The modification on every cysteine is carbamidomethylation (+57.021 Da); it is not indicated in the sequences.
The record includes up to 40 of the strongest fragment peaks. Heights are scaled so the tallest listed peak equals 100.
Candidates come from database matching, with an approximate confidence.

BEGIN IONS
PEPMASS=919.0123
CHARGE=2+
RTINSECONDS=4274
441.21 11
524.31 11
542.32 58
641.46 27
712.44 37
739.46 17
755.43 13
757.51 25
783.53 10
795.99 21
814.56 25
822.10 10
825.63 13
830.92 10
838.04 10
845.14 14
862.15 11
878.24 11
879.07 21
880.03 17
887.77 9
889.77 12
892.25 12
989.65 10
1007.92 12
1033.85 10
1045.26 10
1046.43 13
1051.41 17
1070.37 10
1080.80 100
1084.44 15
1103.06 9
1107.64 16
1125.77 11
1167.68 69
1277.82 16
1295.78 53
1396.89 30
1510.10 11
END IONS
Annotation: y11 = 1080.80 | y12 = 1167.68 | y5 or b5 = 542.32 | y13 = 1295.78 | y7 = 712.44 | y14 = 1396.89 | y6 = 641.46 | b7 = 757.51 | y16-H2O²⁺ = 795.99 | b7-H2O = 739.46 | b13-H2O = 1277.82 | b11-H2O = 1107.64 | y15²⁺ = 755.43 | y8 = 825.63 | b11 = 1125.77 | y5-H2O or b5-H2O = 524.31 | b4 = 441.21
ID: DIVLTQSPASLAVS[-18.0106]LGQR
Conf.: 70%

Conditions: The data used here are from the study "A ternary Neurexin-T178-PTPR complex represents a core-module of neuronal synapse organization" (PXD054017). Organisms in this study: Mus musculus and Rattus norvegicus. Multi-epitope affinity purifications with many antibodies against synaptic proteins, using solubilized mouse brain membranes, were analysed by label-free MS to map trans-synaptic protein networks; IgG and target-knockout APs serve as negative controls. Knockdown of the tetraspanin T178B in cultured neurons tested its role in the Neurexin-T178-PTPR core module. Sample conditions: material: brain membrane fraction; genotype: HA-CBLN1 knock-in; treatment: affinity purification with anti-HA-CBLN1; method: Orbitrap Elite, CID top10. Protein cleavage by trypsin. Fragments were measured at unit resolution, so match them within 0.5 m/z.